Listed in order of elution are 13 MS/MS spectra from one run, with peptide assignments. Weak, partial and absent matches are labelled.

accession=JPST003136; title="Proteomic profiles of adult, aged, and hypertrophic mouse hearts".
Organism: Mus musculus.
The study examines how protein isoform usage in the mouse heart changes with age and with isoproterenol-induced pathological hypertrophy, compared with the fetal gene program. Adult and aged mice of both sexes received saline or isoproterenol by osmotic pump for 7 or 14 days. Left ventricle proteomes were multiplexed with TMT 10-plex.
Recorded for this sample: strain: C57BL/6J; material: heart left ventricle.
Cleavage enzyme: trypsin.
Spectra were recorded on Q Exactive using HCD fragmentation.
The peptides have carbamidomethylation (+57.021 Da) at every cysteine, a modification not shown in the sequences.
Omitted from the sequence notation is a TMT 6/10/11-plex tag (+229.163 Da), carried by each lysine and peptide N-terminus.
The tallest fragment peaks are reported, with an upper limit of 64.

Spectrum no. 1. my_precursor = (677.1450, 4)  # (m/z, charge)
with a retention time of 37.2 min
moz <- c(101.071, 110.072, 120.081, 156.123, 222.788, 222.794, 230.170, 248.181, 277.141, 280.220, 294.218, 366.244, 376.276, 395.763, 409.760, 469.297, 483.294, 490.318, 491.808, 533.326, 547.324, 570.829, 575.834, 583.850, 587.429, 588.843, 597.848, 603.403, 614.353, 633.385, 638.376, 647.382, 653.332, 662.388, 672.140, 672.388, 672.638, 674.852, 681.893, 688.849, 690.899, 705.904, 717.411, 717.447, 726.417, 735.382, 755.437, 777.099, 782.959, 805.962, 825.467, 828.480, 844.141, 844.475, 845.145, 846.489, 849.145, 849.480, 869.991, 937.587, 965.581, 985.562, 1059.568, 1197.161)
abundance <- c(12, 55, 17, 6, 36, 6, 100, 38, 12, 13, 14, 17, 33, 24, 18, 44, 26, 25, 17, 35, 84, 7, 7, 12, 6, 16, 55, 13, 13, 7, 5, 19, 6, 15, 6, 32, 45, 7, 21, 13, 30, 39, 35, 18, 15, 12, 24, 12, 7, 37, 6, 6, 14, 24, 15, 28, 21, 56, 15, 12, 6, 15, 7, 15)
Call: KGSSFQTVSALHRENLNK picked at isotope +2 - 99%
Fragment annotation: 101.071: Imm-Q, 110.072: Imm-H, 120.081: Imm-F, 230.170: cleaved tag, 294.218: b1(2+), 366.244: b3(2+), 376.276: y1, 409.760: b4(2+), 483.294: b5(2+), 490.318: y2, 547.324: b6(2+), 587.429: b1, 588.843: b7-18(2+), 597.848: b7(2+), 603.403: y3, 638.376: b8-18(2+), 647.382: b8(2+), 662.388: y9(2+), 672.140: precursor-18(4+), 672.388: precursor-17(4+), 672.638: precursor-17(4+) 13C, 681.893: b9-18(2+), 690.899: b9(2+), 705.904: y10(2+), 717.411: b10-18(2+), 717.447: y4, 726.417: b10(2+), 755.437: y11(2+), 782.959: b11(2+), 805.962: y12(2+), 828.480: y5-18, 846.489: y5, 869.991: y13(2+), 937.587: a5, 965.581: b5, 985.562: y6-17

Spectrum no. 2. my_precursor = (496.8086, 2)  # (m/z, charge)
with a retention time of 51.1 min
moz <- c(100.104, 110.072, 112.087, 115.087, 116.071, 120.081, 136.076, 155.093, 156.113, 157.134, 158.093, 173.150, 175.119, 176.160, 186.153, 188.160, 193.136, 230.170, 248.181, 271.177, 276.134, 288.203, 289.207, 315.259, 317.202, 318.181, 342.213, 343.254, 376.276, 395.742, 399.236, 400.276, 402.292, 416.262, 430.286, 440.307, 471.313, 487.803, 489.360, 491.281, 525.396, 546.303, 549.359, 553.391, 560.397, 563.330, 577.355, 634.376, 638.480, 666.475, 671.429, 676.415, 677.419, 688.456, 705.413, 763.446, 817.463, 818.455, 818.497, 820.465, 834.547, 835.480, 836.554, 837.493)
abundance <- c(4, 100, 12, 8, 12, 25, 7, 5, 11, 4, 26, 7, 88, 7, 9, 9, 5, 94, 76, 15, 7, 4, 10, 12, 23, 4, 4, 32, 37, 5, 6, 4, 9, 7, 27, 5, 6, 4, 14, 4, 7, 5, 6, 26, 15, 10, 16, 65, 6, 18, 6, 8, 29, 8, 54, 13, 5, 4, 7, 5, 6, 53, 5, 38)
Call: SLFGALR - 98%
Fragment annotation: 112.087: Imm-R-17, 120.081: Imm-F, 158.093: y1-17, 175.119: y1, 230.170: cleaved tag, 271.177: y2-17, 276.134: FGA internal, 288.203: y2, 289.207: a1, 317.202: b1, 318.181: LFG internal, 342.213: y3-17, 399.236: y4-17, 402.292: a2, 416.262: y4, 430.286: b2, 487.803: precursor-18(2+), 546.303: y5-17, 549.359: a3, 563.330: y5, 577.355: b3, 634.376: b4, 676.415: y6, 677.419: a5, 705.413: b5, 818.497: b6

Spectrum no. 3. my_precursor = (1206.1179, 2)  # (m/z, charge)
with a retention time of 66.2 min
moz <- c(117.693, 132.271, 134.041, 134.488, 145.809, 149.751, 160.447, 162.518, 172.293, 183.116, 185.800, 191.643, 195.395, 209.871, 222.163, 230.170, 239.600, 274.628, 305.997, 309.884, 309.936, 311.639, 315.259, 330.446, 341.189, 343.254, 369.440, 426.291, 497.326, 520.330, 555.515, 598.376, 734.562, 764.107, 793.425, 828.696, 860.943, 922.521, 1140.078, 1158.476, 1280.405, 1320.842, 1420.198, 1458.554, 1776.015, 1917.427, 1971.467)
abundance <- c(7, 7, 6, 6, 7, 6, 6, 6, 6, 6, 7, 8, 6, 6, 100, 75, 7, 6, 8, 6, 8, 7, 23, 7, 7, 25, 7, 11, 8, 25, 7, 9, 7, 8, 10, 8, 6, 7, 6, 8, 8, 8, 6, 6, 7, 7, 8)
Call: LM[+15.9949]ATLFSTYASADTGDSGK picked at isotope +1 - 60%
Fragment annotation: 230.170: cleaved tag, 315.259: a1, 343.254: b1, 426.291: b2-64, 497.326: b3-64, 520.330: y3, 598.376: b4-64, 793.425: y6, 922.521: b6

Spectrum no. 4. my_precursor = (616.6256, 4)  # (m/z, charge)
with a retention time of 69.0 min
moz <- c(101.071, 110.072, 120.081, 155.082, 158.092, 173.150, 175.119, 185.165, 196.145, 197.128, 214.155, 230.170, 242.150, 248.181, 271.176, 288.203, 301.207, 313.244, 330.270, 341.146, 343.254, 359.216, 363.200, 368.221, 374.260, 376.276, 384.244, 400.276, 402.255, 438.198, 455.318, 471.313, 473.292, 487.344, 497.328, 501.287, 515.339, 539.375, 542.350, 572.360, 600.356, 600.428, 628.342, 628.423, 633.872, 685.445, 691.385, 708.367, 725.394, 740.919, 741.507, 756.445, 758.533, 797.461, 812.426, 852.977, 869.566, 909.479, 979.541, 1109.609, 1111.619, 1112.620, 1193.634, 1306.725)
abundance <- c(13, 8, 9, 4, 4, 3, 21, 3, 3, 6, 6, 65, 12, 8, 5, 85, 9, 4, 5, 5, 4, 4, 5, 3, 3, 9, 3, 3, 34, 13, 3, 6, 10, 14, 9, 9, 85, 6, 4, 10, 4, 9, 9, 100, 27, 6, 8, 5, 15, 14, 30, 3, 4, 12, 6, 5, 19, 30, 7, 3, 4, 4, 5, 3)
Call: ATLILQIVDKPSPPQDIR picked at isotope +1 - 99%
Fragment annotation: 101.071: Imm-Q, 158.092: y1-17, 175.119: y1, 214.155: LQ-28 internal, 230.170: cleaved tag, 242.150: LQ internal, 271.176: y2-17, 288.203: y2, 301.207: b1, 341.146: PQD internal, 363.200: y6(2+), 374.260: a2, 384.244: b2-18, 402.255: b2, 438.198: PPQD internal, 455.318: KP internal, 473.292: DK internal, 487.344: a3, 497.328: b3-18, 515.339: b3, 542.350: KPS internal, 572.360: VDK internal, 600.428: a4, 628.342: y5, 628.423: b4, 633.872: y9(2+), 685.445: IVDK internal, 691.385: y10(2+), 708.367: y6-17, 725.394: y6, 740.919: y11(2+), 741.507: b5, 797.461: y12(2+), 812.426: y7, 852.977: y13-17(2+), 869.566: b6, 909.479: y8

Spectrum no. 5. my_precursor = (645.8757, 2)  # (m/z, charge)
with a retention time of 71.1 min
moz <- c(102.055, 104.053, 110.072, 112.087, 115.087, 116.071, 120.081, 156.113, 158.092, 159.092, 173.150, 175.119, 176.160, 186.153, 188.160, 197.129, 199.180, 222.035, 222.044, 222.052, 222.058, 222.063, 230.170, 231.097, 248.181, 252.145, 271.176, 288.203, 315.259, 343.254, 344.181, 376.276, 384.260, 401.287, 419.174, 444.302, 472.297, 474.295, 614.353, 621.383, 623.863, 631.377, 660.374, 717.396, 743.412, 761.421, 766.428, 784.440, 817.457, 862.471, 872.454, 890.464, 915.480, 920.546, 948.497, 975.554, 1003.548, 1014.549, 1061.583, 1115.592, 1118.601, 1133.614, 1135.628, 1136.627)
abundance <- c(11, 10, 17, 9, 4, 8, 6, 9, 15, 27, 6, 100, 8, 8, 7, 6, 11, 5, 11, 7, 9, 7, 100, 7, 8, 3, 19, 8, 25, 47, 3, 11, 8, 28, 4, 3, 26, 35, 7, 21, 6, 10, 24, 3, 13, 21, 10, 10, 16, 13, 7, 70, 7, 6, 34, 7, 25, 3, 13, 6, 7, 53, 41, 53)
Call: LMWTELIR - 99%
Fragment annotation: 102.055: Imm-E, 104.053: Imm-M, 112.087: Imm-R-17, 158.092: y1-17, 159.092: Imm-W, 175.119: y1, 230.170: cleaved tag, 231.097: TE internal, 271.176: y2-17, 288.203: y2, 315.259: a1, 343.254: b1, 344.181: TEL internal, 384.260: y3-17, 401.287: y3, 419.174: MWT internal, 474.295: b2, 614.353: y5-17, 631.377: y5, 660.374: b3, 743.412: b4-18, 761.421: b4, 817.457: y6, 862.471: a5, 872.454: b5-18, 890.464: b5, 948.497: y7, 975.554: a6, 1003.548: b6

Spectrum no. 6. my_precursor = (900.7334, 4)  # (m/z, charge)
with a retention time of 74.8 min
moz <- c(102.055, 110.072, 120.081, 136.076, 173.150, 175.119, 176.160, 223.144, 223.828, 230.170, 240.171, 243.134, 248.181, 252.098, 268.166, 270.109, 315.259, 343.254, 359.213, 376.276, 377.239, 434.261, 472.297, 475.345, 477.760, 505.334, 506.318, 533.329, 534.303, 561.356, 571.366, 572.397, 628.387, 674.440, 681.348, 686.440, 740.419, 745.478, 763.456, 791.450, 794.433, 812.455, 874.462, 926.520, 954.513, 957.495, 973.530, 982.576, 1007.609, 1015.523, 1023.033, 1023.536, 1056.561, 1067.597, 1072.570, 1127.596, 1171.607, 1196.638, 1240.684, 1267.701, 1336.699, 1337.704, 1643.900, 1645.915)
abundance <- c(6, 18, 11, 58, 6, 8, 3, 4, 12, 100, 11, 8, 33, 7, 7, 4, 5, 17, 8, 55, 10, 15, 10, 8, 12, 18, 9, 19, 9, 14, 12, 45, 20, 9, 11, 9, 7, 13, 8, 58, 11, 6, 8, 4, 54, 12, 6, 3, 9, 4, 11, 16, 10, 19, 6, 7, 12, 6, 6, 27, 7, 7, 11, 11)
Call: ELVGYYIEASVVGSGKWEPCNNNPVK picked at isotope +3 - 99%
Fragment annotation: 102.055: Imm-E, 136.076: Imm-Y, 230.170: cleaved tag, 243.134: IE internal, 359.213: b1, 376.276: y1, 472.297: b2, 475.345: y2, 571.366: b3, 572.397: y3, 628.387: b4, 686.440: y4, 763.456: a5, 791.450: b5, 926.520: a6, 954.513: b6, 1023.033: y14(2+), 1023.536: y14(2+) 13C, 1067.597: b7, 1072.570: y15(2+), 1171.607: y8, 1196.638: b8, 1336.699: b10-18, 1337.704: b10-18 13C

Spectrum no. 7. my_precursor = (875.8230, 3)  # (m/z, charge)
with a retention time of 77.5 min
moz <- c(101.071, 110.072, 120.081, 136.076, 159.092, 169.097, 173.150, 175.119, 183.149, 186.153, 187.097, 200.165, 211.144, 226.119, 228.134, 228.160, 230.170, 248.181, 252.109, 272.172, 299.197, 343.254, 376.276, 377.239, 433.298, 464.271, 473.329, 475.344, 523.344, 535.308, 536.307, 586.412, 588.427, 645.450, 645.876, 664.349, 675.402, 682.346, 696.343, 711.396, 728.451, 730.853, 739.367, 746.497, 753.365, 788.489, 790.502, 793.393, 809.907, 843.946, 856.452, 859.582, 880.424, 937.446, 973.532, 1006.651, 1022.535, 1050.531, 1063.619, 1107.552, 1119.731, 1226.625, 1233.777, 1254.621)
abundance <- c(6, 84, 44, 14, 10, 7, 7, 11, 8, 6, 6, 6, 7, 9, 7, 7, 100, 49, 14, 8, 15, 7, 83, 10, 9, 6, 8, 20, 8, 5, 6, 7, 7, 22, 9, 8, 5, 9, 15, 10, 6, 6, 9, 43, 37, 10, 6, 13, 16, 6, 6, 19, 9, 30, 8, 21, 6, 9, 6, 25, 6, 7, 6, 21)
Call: FSAEESGIGFHNLFITGLVK picked at isotope +1 - 99%
Fragment annotation: 110.072: Imm-H, 120.081: Imm-F, 228.134: NL internal, 230.170: cleaved tag, 252.109: HN internal, 376.276: y1, 377.239: b1, 464.271: b2, 475.344: y2, 535.308: b3, 536.307: b3 13C, 588.427: y3, 645.450: y4, 664.349: b4, 696.343: b11(2+), 746.497: y5, 753.365: b12(2+), 793.393: b5, 809.907: b13(2+), 859.582: y6, 880.424: b6, 937.446: b7, 1006.651: y7, 1022.535: a8, 1050.531: b8, 1107.552: b9, 1119.731: y8, 1226.625: a10, 1233.777: y9, 1254.621: b10

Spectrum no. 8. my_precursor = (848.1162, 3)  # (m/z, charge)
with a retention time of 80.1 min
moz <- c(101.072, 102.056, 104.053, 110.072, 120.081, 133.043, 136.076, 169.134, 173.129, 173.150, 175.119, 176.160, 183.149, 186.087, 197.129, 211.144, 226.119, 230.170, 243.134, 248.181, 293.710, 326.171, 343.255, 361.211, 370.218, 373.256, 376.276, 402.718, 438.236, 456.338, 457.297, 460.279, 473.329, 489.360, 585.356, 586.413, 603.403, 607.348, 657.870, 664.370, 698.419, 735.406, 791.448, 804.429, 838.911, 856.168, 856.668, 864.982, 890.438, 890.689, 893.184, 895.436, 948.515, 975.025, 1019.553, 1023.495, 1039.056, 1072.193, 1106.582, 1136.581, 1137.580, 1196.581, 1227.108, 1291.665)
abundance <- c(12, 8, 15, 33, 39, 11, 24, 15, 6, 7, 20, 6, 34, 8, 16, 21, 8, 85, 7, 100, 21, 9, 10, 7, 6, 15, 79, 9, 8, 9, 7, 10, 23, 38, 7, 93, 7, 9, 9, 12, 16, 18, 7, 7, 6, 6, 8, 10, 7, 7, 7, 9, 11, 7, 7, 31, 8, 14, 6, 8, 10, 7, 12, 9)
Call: MVFGACAGLIGQSASYPLDVVR picked at isotope +2 - 99%
Fragment annotation: 101.072: Imm-Q, 104.053: Imm-M, 120.081: Imm-F, 133.043: Imm-C(cam), 136.076: Imm-Y, 175.119: y1, 230.170: cleaved tag, 326.171: PLD internal, 361.211: b1, 373.256: y3, 460.279: b2, 607.348: b3, 664.370: b4, 698.419: y6, 735.406: b5, 895.436: b6, 948.515: y8, 1019.553: y9, 1023.495: b8, 1106.582: y10, 1136.581: b9, 1137.580: b9 13C, 1291.665: y12

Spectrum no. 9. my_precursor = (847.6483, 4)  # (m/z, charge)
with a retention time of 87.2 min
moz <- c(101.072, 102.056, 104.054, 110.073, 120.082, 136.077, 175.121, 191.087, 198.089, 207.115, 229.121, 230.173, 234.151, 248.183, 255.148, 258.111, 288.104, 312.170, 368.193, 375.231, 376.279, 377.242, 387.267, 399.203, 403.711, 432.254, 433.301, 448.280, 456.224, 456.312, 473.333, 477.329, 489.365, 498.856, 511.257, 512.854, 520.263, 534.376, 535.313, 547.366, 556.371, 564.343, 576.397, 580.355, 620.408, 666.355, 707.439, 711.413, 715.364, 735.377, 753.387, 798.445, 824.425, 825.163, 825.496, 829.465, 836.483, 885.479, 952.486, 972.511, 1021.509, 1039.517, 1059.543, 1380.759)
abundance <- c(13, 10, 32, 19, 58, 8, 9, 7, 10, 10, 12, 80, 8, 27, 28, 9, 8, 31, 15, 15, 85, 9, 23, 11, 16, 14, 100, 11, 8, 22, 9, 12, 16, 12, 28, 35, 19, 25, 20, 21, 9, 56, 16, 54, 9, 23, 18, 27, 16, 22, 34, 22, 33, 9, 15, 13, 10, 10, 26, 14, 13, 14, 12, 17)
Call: FASMSAQSMSSMQESFVEMSSSSFMGK picked at isotope +3 - 90%
Fragment annotation: 101.072: Imm-Q, 102.056: Imm-E, 104.054: Imm-M, 120.082: Imm-F, 229.121: VE internal, 230.173: cleaved tag, 258.111: QE internal, 376.279: y1, 377.242: b1, 433.301: y2, 448.280: b2, 535.313: b3, 564.343: y3, 666.355: b4, 711.413: y4, 735.377: b5-18, 753.387: b5, 798.445: y5, 824.425: b6, 885.479: y6, 952.486: b7, 972.511: y7, 1021.509: b8-18, 1039.517: b8, 1059.543: y8

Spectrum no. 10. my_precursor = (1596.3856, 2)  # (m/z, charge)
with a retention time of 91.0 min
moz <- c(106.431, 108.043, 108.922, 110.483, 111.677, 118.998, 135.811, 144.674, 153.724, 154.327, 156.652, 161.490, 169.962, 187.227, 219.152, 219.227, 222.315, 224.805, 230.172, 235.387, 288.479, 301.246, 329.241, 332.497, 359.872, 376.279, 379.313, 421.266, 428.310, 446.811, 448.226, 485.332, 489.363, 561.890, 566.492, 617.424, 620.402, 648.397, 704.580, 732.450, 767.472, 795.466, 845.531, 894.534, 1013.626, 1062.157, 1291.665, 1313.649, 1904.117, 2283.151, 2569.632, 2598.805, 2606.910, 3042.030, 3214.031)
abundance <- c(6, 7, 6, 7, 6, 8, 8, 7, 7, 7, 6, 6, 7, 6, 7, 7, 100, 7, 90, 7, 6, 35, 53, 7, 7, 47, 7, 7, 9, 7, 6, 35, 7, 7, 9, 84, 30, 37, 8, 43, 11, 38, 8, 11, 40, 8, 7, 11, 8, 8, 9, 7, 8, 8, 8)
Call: VVGYFVSGCDPTIMGIGPVPAIN[+0.9840]GALK - 90%
Fragment annotation: 230.172: cleaved tag, 301.246: a1, 329.241: b1, 376.279: y1, 428.310: b2, 485.332: b3, 489.363: y2, 617.424: y4, 620.402: a4, 648.397: b4, 732.450: y5, 767.472: a5, 795.466: b5, 845.531: y6, 894.534: b6, 1013.626: y8, 1313.649: b10

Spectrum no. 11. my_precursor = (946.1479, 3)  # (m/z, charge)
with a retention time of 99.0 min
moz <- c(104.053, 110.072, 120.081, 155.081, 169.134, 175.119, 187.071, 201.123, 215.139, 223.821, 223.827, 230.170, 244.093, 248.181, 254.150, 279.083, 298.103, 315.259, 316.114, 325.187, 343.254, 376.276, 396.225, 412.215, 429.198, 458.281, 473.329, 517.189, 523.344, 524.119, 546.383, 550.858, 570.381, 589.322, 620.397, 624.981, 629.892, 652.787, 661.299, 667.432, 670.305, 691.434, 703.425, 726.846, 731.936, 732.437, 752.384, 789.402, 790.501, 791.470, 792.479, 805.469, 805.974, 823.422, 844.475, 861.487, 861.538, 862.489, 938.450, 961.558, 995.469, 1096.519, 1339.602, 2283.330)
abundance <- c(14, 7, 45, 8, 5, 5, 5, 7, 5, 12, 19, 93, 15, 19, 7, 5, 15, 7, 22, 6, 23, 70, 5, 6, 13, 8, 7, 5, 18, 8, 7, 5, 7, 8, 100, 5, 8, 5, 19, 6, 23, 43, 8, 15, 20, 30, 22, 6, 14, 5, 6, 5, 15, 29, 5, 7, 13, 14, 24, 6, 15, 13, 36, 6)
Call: IDMYADGTQDLMMM[+15.9949]IAVAPFK picked at isotope +1 - 45%; IDMYADGTQDLMM[+15.9949]MIAVAPFK picked at isotope +1 - 35%; IDMYADGTQDLM[+15.9949]MMIAVAPFK picked at isotope +1 - 20%
Fragment annotation for the first candidate: 104.053: Imm-M, 120.081: Imm-F, 187.071: AD internal, 230.170: cleaved tag, 244.093: QD internal, 279.083: MM[+15.9949] internal, 315.259: a1, 343.254: b1, 376.276: y1, 458.281: b2, 523.344: y2, 589.322: b3, 620.397: y3, 691.434: y4, 752.384: b4, 790.501: y5, 823.422: b5, 861.538: y6, 938.450: b6, 995.469: b7, 1096.519: b8, 1339.602: b10

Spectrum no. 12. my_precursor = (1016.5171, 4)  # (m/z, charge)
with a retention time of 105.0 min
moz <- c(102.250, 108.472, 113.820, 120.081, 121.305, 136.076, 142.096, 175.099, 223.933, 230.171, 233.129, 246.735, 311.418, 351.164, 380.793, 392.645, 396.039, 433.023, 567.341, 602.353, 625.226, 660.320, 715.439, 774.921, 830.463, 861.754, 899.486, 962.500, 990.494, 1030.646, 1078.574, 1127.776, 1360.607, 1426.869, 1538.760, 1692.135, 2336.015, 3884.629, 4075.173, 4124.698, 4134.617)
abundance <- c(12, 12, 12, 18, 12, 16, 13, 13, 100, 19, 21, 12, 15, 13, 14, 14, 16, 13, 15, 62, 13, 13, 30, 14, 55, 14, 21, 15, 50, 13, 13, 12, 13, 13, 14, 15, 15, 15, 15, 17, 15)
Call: GLMAIDCPYTGIVNYQQVALSFAQDFQEAGGSILR picked at isotope +1 - 55%
Fragment annotation: 120.081: Imm-F, 136.076: Imm-Y, 230.171: cleaved tag, 602.353: b4, 715.439: b5, 830.463: b6, 962.500: a7, 990.494: b7, 1538.760: y14

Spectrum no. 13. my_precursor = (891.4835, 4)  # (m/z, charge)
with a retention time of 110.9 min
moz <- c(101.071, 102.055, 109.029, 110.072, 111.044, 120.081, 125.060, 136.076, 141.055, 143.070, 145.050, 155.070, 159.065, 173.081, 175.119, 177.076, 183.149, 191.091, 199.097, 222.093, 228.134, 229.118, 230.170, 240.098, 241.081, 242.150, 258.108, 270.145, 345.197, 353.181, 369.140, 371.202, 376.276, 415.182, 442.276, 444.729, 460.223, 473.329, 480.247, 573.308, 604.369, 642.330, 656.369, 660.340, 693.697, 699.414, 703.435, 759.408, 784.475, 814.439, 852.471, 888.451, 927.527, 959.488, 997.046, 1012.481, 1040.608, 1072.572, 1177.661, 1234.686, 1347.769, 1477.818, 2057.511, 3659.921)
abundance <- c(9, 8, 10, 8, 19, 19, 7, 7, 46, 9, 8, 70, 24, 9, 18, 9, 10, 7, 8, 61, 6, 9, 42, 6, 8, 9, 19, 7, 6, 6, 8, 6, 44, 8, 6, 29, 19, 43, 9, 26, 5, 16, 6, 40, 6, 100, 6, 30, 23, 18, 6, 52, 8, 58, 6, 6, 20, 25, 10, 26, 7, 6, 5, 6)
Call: DDISVEALQEQLTSVVQEIGHLIDPIATAAR picked at isotope +2 - 95%
Fragment annotation: 101.071: Imm-Q, 102.055: Imm-E, 110.072: Imm-H, 175.119: y1, 228.134: VQ internal, 229.118: DI internal, 230.170: cleaved tag, 240.098: QE-18 internal, 242.150: LQ internal, 258.108: QE internal, 345.197: b1, 460.223: b2, 573.308: b3, 642.330: b4-18, 660.340: b4, 699.414: y7, 759.408: b5, 814.439: y8, 852.471: y16(2+), 888.451: b6, 927.527: y9, 959.488: b7, 1040.608: y10, 1072.572: b8, 1177.661: y11, 1234.686: y12, 1347.769: y13